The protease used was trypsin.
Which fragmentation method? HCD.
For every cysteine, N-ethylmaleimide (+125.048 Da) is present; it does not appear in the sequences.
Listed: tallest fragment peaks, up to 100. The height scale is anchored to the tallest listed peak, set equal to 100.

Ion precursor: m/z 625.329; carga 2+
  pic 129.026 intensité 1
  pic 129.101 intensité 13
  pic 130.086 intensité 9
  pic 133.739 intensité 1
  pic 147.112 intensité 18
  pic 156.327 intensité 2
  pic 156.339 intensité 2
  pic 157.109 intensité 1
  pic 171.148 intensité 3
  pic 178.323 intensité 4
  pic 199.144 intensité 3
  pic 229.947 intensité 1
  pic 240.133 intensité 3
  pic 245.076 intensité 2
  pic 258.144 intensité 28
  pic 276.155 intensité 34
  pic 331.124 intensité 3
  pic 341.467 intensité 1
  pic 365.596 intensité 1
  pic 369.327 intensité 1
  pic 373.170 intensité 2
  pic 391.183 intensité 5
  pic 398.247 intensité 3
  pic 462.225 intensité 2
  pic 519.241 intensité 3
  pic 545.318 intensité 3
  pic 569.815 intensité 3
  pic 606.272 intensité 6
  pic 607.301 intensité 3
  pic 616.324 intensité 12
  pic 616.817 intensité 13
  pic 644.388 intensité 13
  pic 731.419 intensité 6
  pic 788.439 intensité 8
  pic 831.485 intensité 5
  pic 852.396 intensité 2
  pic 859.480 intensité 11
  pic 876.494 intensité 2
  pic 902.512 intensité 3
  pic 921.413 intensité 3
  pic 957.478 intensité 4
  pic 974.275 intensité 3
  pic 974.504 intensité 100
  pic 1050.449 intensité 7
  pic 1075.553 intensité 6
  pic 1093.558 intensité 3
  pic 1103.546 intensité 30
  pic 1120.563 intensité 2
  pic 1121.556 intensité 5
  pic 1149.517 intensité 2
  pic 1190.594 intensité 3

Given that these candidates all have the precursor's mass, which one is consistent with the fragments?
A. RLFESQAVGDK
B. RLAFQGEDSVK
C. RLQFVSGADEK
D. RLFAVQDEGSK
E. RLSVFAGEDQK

Option C, RLQFVSGADEK. Number of matched b and y ions: 3 for A, 3 for B, 15 for C, 3 for D and 5 for E.

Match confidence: secure
Identified fragments:
* 129.101 = y1-H2O
* 130.086 = y1-NH3
* 147.112 = y1
* 245.076 = internal DE
* 258.144 = y2-H2O
* 276.155 = y2
* 331.124 = internal SGAD
* 373.170 = y3-H2O
* 391.183 = y3
* 398.247 = b3
* 462.225 = y4
* 519.241 = y5
* 545.318 = b4
* 606.272 = y6
* 616.324 = parent-H2O^2
* 616.817 = parent-NH3^2
* 644.388 = b5
* 731.419 = b6
* 788.439 = b7
* 831.485 = a8
* 859.480 = b8
* 957.478 = b9-NH3
* 974.504 = b9
* 1075.553 = y10-H2O
* 1093.558 = y10
* 1103.546 = b10